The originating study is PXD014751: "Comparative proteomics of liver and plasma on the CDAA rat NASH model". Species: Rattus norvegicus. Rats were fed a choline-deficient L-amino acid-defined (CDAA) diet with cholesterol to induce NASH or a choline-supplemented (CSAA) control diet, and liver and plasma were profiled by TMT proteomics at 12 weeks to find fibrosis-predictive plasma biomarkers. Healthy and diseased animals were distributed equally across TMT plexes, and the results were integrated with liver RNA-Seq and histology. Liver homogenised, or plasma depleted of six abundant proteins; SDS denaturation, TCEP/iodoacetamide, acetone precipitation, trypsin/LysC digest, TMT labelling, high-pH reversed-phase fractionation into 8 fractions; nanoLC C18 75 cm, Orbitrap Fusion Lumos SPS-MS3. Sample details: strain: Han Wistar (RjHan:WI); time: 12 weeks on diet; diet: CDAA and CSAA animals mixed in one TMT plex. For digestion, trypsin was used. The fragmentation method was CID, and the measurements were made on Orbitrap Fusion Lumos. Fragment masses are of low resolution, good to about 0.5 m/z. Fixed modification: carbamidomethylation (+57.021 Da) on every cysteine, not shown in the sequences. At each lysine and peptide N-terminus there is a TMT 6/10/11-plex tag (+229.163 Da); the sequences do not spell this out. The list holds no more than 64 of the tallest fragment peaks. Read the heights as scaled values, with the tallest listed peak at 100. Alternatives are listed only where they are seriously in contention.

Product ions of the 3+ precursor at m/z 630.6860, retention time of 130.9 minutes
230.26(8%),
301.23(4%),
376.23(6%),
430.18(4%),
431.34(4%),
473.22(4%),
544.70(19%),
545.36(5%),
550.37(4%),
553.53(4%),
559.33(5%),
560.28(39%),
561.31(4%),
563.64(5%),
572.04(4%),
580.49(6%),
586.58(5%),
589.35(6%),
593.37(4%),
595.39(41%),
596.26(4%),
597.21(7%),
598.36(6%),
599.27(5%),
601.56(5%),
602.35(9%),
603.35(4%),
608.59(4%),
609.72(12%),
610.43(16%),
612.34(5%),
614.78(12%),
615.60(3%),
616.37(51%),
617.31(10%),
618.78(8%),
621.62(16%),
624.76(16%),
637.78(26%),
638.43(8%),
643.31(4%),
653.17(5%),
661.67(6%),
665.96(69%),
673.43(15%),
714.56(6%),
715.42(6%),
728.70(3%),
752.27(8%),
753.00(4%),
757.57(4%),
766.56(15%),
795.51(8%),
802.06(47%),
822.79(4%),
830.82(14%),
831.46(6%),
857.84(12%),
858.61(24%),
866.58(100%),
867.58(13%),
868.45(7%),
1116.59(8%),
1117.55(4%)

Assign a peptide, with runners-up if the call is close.
ASGDLEKDAWAIR
Posterior probability: 99%

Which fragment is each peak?
b1 at 301.23, y7(2+) at 544.70, y4 at 545.36, b4 at 560.28, b4 iso1 at 561.31, b7(2+) at 580.49, y8(2+) at 609.72, y5 at 616.37, y5 iso1 at 617.31, p-18(3+) at 624.76, b8(2+) at 637.78, y9(2+) at 665.96, b5 or b9(2+) at 673.43, y11(2+) at 752.27, b10(2+) at 766.56, y12(2+) at 795.51, b11(2+) at 802.06, b12(2+) at 858.61